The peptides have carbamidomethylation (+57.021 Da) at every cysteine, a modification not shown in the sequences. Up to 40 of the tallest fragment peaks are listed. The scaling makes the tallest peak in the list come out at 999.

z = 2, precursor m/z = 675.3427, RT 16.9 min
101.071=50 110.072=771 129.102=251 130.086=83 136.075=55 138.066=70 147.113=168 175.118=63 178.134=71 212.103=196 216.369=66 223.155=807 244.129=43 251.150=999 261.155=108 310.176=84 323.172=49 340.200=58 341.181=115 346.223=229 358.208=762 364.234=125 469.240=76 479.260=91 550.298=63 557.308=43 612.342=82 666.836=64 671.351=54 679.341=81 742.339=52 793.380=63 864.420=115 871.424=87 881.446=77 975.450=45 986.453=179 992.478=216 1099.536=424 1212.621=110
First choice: HLLDAENAQPNK
Match confidence: 50%
Competing matches: HLIDAENAQPNK [50%]
Mass alone cannot separate the I and L versions.
Marked peaks (top candidate):
101.071=50 [immonium Q] 110.072=771 [immonium H] 129.102=251 [y1-H2O] 130.086=83 [y1-NH3] 136.075=55 [none] 138.066=70 [none] 147.113=168 [y1] 175.118=63 [none] 178.134=71 [none] 212.103=196 [int. PN] 216.369=66 [none] 223.155=807 [a2] 244.129=43 [y2-NH3] 251.150=999 [b2] 261.155=108 [y2] 310.176=84 [none] 323.172=49 [none] 340.200=58 [y3-H2O] 341.181=115 [y3-NH3] 346.223=229 [b3-H2O] 358.208=762 [y3] 364.234=125 [b3] 469.240=76 [y4-NH3] 479.260=91 [b4] 550.298=63 [b5] 557.308=43 [y5] 612.342=82 [none] 666.836=64 [parent-NH3++] 671.351=54 [y6] 679.341=81 [b6] 742.339=52 [none] 793.380=63 [b7] 864.420=115 [b8] 871.424=87 [y8] 881.446=77 [none] 975.450=45 [b9-NH3] 986.453=179 [y9] 992.478=216 [b9] 1099.536=424 [y10] 1212.621=110 [y11]

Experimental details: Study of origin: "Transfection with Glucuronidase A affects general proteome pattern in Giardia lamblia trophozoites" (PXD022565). The sample analysed here came from Giardia duodenalis assemblage B. Conditions of this sample: strain: WBC6; material: trophozoites; genotype: wild type (untransfected); medium: modified TYI-S-33. Digestion: trypsin. Tandem mass spectra were obtained on Q Exactive HF by means of HCD fragmentation.